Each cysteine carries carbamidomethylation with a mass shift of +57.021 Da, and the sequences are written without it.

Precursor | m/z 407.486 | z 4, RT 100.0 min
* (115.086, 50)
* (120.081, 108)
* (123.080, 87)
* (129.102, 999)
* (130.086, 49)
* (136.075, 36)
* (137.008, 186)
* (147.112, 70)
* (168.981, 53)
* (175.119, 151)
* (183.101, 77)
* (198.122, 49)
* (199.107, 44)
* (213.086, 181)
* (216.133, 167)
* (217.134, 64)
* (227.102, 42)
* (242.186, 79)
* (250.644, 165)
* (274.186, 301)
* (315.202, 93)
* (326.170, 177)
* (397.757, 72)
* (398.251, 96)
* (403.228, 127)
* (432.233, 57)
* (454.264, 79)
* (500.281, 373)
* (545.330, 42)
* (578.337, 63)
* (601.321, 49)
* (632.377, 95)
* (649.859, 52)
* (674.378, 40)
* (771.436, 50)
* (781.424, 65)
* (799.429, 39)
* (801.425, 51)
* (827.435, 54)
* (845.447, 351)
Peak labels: 120.081 (Imm-F), 175.119 (y1), 250.644 (y4^2), 274.186 (y2), 326.170 (internal-PDL), 403.228 (y3), 454.264 (internal-KPDL), 500.281 (y4), 649.859 (y11^2), 827.435 (y7-H2O), 845.447 (y7)
What it could be: {"LSKPDLKPFTPEVR": "50%", "ISKPDLKPFTPEVR": "50%"}
Measured neutral mass: 1625.915 Da

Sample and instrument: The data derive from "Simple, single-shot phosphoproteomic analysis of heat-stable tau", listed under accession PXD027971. Species in the dataset: Macaca mulatta and Rattus norvegicus. The sample: material: dorsolateral prefrontal cortex; time: 15.5 years of age; age group: young; extract: heat-stable fraction, total lysate (unenriched). Digestion was done with trypsin. Instrument used: Q Exactive.